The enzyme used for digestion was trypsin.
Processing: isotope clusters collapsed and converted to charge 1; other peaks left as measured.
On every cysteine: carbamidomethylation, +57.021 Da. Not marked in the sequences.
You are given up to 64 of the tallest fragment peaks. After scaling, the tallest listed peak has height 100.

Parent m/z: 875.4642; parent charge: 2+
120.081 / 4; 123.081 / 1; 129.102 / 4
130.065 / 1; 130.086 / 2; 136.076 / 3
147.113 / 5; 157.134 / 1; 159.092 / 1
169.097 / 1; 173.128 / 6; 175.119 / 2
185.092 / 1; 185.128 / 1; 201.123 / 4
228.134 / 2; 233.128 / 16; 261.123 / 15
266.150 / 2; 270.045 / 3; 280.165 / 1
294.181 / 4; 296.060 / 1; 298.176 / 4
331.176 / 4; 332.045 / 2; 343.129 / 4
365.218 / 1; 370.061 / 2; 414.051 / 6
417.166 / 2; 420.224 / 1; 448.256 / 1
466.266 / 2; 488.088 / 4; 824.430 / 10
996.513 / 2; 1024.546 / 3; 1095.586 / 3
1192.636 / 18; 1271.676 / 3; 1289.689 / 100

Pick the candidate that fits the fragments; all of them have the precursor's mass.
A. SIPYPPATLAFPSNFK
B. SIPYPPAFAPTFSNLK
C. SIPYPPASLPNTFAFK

Candidate C.

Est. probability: 0.98
Fragment assignments:
* 120.081 = F immonium
* 129.102 = y1-H2O
* 130.086 = y1-NH3
* 136.076 = Y immonium
* 147.113 = y1
* 169.097 = internal-PA
* 173.128 = a2
* 201.123 = b2
* 233.128 = internal-PY-CO
* 261.123 = internal-PY
* 266.150 = internal-PPA
* 280.165 = b3-H2O
* 294.181 = y2
* 298.176 = b3
* 365.218 = y3
* 466.266 = internal-PPASL
* 824.430 = y7
* 1024.546 = y9
* 1095.586 = y10
* 1192.636 = y11
* 1271.676 = y12-H2O
* 1289.689 = y12